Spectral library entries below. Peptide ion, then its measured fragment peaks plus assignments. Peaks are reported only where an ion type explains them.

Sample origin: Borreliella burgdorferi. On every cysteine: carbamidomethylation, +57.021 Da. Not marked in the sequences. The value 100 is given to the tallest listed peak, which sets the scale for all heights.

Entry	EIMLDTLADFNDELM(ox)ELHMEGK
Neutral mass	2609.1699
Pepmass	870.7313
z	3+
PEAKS
	120.081,12 imm F
	129.102,7 y1-H2O
	204.134,20 y2
	215.139,100 a2
	217.082,13 internal-DT
	217.137,19 internal-IM-CO
	225.124,10 b2-H2O
	243.134,63 b2
	245.132,12 internal-IM
	300.156,9 internal-LAD
	312.156,21 internal-LDT-H2O
	315.168,8 y3-H2O
	330.167,21 internal-LDT
	333.178,13 y3
	356.165,17 b3-H2O
	360.160,13 internal-MLD
	374.175,14 b3
	401.204,9 internal-DTLA
	464.219,18 y4
	601.279,28 y5
	714.363,18 y6
	843.408,12 y7
	926.445,11 y8-CH4SO
	990.442,15 y8
	1039.525,10 y9-CH4SO
	1103.530,13 y9
	1232.568,9 y10
	1283.594,9 y11-CH4SO
	1347.597,10 y11
	1397.643,12 y12-CH4SO
	1461.641,11 y12
	1544.713,8 y13-CH4SO
	1608.706,8 y13
	1659.745,8 y14-CH4SO
	1723.737,10 y14
	1724.748,13 y14+i
$$$$
How sure: secure, 99%

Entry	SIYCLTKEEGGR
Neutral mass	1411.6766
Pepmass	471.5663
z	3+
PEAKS
	136.076,26 imm Y
	158.093,100 y1-NH3
	173.129,64 a2
	175.119,15 y1
	525.256,21 y9^2
	547.248,17 y5
	606.789,21 y10^2
	675.342,19 y6
	776.391,23 y7
	889.474,16 y8
$$$$
How sure: secure, 99%